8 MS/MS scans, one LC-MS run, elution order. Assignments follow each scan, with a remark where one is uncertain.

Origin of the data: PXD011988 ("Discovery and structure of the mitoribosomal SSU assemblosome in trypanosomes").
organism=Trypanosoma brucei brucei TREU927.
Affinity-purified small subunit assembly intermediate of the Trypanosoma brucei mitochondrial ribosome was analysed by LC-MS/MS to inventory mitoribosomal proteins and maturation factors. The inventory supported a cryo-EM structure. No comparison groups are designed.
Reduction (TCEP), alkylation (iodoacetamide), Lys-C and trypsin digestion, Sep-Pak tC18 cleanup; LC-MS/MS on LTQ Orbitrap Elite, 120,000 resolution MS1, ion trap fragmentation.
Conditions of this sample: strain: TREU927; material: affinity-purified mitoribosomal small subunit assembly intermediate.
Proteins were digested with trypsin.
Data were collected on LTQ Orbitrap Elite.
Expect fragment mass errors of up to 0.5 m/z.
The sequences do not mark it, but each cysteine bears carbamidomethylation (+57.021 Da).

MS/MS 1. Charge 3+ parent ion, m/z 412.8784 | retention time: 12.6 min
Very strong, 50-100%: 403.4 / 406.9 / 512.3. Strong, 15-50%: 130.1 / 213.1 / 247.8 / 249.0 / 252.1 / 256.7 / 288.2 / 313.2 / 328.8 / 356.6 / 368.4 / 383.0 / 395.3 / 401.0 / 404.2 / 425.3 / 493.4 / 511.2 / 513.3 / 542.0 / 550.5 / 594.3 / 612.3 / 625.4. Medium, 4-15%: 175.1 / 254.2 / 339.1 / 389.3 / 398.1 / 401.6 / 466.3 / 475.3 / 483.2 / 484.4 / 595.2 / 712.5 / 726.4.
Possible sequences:
  HNSWSLSHLR | 99%
Intensity explained: 54%
Peak identities: [(175.1, "y_1"), (252.1, "b_2"), (256.7, "y_4^2+"), (288.2, "y_2"), (313.2, "y_5^2+"), (339.1, "b_3"), (356.6, "y_6^2+"), (425.3, "y_3"), (466.3, "b_8-H2O^2+"), (475.3, "b_8^2+"), (484.4, "y_8-H2O^2+"), (493.4, "y_8^2+"), (512.3, "y_4"), (513.3, "y_4 isotope"), (550.5, "y_9^2+"), (594.3, "b_5-H2O"), (595.2, "b_5-H2O isotope"), (612.3, "b_5"), (625.4, "y_5"), (712.5, "y_6")]

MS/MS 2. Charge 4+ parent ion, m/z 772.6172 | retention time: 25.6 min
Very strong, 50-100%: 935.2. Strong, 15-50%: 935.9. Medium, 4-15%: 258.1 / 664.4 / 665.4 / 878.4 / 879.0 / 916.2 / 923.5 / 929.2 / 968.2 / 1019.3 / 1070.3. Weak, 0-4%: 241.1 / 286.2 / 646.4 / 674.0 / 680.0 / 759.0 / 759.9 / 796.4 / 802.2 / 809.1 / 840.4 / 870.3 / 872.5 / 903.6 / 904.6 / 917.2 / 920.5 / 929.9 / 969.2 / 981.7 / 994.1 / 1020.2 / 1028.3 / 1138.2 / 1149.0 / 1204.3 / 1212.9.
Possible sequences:
  WVGLNDESNSGSHINQQSTLQQPPDAHK | 90%
Intensity explained: 64%
Peak identities: [(258.1, "a_2"), (286.2, "b_2"), (646.4, "y_6-H2O"), (664.4, "y_6"), (665.4, "y_6 isotope"), (759.0, "y_21^3+"), (878.4, "y_24^3+"), (903.6, "y_8-NH3"), (920.5, "y_8"), (929.2, "y_26-H2O^3+ or y_26-NH3^3+"), (935.2, "y_26^3+"), (968.2, "y_27^3+"), (1212.9, "b_22^2+")]

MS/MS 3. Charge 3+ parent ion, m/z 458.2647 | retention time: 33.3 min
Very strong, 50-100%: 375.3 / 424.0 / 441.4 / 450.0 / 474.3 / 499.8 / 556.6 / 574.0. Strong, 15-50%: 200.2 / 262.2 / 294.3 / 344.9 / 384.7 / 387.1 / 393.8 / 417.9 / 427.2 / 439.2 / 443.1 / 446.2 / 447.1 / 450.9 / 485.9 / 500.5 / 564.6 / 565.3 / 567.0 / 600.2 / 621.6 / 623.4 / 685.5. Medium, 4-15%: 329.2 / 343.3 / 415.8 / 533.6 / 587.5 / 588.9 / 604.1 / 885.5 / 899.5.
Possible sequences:
  GGKVDDITLVLSR | 99%
Intensity explained: 50%
Peak identities: [(262.2, "y_2"), (294.3, "y_5^2+"), (343.3, "b_7^2+"), (344.9, "y_6^2+"), (375.3, "y_3"), (384.7, "b_8-H2O^2+"), (393.8, "b_8^2+"), (441.4, "b_9-H2O^2+"), (450.0, "y_8-H2O^2+ or b_9^2+"), (474.3, "y_4"), (499.8, "b_10^2+"), (556.6, "b_11^2+"), (587.5, "y_5"), (600.2, "b_12^2+"), (685.5, "b_7"), (899.5, "b_9")]

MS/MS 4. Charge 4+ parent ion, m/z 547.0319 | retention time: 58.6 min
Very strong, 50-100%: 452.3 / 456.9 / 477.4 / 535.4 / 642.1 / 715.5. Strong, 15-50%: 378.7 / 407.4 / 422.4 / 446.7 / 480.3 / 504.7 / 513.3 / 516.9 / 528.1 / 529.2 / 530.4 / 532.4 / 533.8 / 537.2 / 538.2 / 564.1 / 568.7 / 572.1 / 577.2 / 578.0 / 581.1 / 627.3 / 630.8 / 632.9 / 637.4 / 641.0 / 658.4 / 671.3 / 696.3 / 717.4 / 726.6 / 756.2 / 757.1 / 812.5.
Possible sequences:
  LRIDEEFEQLVGQCAHLK | 90%
Intensity explained: 45%
Peak identities: [(378.7, "b_6^2+ or y_6^2+"), (407.4, "y_7^2+"), (452.3, "b_7^2+"), (477.4, "y_12^3+"), (480.3, "b_4-H2O"), (513.3, "y_9^2+"), (516.9, "b_8^2+"), (577.2, "y_10^2+"), (581.1, "b_9^2+"), (627.3, "b_5"), (637.4, "b_10^2+"), (642.1, "y_11^2+"), (715.5, "y_12^2+ or b_12^2+"), (756.2, "y_6 or b_6")]

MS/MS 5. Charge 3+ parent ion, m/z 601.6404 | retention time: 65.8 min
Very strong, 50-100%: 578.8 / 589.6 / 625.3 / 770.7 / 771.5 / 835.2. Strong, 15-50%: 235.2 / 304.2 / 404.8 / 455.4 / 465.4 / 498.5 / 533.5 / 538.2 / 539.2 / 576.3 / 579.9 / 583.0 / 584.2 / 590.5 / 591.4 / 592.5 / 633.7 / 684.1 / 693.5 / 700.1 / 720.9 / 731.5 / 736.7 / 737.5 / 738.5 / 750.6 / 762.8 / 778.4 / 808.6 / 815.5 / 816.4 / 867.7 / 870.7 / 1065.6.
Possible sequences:
  (pyro)-QRIENIAQELSSFER | 99%
Intensity explained: 33%
Peak identities: [(304.2, "y_2"), (404.8, "b_7^2+"), (498.5, "y_8^2+"), (533.5, "b_9^2+"), (538.2, "y_4"), (625.3, "y_5"), (633.7, "b_11^2+"), (737.5, "b_6"), (738.5, "y_6"), (750.6, "b_13^2+"), (808.6, "b_7"), (867.7, "y_7"), (1065.6, "b_9")]

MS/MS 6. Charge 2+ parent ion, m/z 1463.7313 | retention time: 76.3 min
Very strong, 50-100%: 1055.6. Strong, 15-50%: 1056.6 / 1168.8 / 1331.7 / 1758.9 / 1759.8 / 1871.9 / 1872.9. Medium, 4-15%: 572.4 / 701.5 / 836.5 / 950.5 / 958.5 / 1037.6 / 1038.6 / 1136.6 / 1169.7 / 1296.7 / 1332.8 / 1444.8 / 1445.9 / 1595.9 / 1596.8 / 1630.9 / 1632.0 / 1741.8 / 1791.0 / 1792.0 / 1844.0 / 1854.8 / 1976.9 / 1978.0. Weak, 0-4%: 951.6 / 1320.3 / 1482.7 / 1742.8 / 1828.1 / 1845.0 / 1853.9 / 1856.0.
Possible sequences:
  TGIQELGHNWCWLYLPGAEELGINR | 90%
Intensity explained: 98%
Peak identities: [(572.4, "y_5"), (701.5, "y_6"), (836.5, "b_8"), (950.5, "b_9"), (951.6, "b_9 isotope"), (958.5, "y_9"), (1037.6, "y_10-H2O"), (1038.6, "y_10-NH3"), (1055.6, "y_10"), (1056.6, "y_10 isotope"), (1136.6, "b_10"), (1168.8, "y_11"), (1169.7, "y_11 isotope"), (1296.7, "b_11"), (1331.7, "y_12"), (1332.8, "y_12 isotope"), (1444.8, "y_13"), (1445.9, "y_13 isotope"), (1482.7, "b_12"), (1595.9, "b_13"), (1596.8, "b_13 isotope"), (1630.9, "y_14"), (1632.0, "y_14 isotope"), (1741.8, "b_14-NH3"), (1742.8, "b_14-NH3 isotope"), (1758.9, "b_14"), (1759.8, "b_14 isotope"), (1791.0, "y_15"), (1792.0, "y_15 isotope"), (1844.0, "a_15"), (1853.9, "b_15-H2O"), (1854.8, "b_15-NH3"), (1856.0, "b_15-NH3 isotope"), (1871.9, "b_15"), (1872.9, "b_15 isotope"), (1976.9, "y_16"), (1978.0, "y_16 isotope")]

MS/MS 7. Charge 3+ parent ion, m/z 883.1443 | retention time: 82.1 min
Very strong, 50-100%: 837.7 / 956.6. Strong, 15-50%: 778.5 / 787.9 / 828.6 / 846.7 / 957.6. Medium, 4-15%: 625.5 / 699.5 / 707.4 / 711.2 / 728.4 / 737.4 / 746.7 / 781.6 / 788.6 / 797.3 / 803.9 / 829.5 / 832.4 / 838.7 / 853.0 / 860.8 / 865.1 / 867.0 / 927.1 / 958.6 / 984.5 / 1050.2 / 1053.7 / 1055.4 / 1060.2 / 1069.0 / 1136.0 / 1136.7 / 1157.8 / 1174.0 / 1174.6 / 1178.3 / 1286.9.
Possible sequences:
  LGTHILGTPYPVIETVPGFFDVFK | 60%
Peak identities: [(625.5, "b_12^2+"), (737.4, "b_14-H2O^2+"), (746.7, "b_14^2+"), (787.9, "b_15-H2O^2+"), (797.3, "b_15^2+"), (837.7, "b_16-H2O^2+"), (846.7, "b_16^2+"), (956.6, "y_8"), (957.6, "y_8 isotope"), (1053.7, "b_10")]

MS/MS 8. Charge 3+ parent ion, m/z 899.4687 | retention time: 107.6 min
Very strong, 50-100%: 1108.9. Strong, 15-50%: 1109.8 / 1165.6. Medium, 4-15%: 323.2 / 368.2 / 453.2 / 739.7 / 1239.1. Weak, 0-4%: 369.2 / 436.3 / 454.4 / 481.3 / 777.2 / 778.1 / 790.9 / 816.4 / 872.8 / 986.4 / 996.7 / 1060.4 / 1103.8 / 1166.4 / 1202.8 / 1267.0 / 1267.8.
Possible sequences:
  YGFLPFDLISIVEHDAIDEYLVK | 90%
Intensity explained: 81%
Peak identities: [(368.2, "b_3"), (369.2, "b_3 isotope"), (453.2, "a_4"), (481.3, "b_4"), (739.7, "y_19^3+ or b_13-NH3^2+"), (777.2, "y_20^3+"), (986.4, "y_17^2+"), (1060.4, "y_18^2+"), (1108.9, "y_19^2+"), (1165.6, "y_20^2+"), (1239.1, "y_21^2+")]